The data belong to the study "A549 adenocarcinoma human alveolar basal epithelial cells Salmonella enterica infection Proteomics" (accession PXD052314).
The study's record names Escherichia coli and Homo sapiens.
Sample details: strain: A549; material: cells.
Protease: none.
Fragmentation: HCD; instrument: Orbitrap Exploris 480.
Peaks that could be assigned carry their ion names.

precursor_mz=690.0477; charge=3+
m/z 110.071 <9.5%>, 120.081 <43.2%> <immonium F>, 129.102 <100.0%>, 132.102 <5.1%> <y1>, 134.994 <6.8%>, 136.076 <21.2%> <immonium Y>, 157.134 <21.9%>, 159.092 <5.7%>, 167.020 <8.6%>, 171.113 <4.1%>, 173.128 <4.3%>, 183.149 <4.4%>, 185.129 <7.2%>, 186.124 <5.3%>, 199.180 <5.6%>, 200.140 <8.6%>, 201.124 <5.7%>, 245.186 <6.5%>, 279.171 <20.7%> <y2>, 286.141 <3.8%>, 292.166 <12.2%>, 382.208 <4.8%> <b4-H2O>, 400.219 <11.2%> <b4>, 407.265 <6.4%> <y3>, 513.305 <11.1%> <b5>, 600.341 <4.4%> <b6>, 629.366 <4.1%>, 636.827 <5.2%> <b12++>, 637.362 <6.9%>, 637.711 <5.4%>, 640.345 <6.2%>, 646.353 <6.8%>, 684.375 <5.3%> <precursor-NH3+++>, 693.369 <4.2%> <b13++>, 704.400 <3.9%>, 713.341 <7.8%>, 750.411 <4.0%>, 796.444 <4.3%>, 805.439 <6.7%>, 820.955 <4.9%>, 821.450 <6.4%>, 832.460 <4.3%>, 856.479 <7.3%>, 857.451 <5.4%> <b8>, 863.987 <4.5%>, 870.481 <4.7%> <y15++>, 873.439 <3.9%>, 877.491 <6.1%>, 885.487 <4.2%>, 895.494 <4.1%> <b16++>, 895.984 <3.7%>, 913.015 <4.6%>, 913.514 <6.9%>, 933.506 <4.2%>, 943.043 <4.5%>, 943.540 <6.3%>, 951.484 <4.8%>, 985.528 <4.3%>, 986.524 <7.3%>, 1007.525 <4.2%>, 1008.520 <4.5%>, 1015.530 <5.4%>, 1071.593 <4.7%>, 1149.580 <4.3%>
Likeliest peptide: (ac)-SAKAISEQTGKELLYKFI
Reliability: very high
Elemental formula: C95H154N22O29; Calculated mass: 2067.1252 Da; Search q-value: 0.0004